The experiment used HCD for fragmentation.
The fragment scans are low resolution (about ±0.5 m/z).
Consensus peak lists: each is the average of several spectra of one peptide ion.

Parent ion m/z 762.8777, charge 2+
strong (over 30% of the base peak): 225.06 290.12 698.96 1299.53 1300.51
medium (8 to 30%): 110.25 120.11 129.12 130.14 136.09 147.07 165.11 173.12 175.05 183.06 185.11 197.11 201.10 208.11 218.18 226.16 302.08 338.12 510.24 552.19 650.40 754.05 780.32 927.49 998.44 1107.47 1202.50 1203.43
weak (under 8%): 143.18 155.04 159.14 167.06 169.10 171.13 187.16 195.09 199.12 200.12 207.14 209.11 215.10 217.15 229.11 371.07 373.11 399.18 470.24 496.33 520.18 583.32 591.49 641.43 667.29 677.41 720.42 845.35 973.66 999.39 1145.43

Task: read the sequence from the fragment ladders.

Precursor: m/z 762.8777; charge: 2+; neutral mass: 1523.741 Da.

Beginning at water plus a proton (19.018), read the y ions from the C-terminus:
y1 175.05: +156.03 = R
y2 290.12: +115.07 = D
y4 552.19: +262.07 = a gap that may be D + F, or D + M(+15.99), or M + M, or V + Y (this step gives no order)
y5 667.29: +115.10 = D
y6 780.32: +113.03 = L/I
y7 927.49: +147.17 = F
y8 998.44: +70.95 = A
y9 1145.43: +146.99 = F
y10 1202.50: +57.07 = G
y11 1299.53: +97.03 = P
From the end of the y ladder to the whole peptide (MH+): 225.22 = a gap that may be K/Q + P (this step gives no order)

With a proton (1.007) as the starting point, the b ladder from the N-terminus reads:
b2 226.16: +225.15 = a gap that may be K/Q + P (this step gives no order)
b 973.66: +747.50 = a gap of unknown composition

These singly charged ions give only part of the sequence: <225.15>PGFAFLD<262.07>DR. Any L could be I.

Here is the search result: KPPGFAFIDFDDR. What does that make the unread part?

Gap 225.15 -> KP (225.148)
Gap 262.07 -> FD (262.095)
The peptide's calculated mass is 1523.741 Da.

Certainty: 99%
Fragment annotation: 698.96 y_12++ | 1299.53 y_11 | 290.12 y_2 | 1300.51 y_11 iso1 | 175.05 y_1 | 226.16 b_2 | 552.19 y_4 | 120.11 Imm-F | 650.40 y_11++ | 1202.50 y_10 | 754.05 precursor-H2O++ | 927.49 y_7 | 998.44 y_8 | 208.11 b_2-H2O | 510.24 b_5-NH3 | 780.32 y_6 | 1203.43 y_10 iso1 | 667.29 y_5 | 1145.43 y_9 | 999.39 y_8 iso1 | 973.66 b_9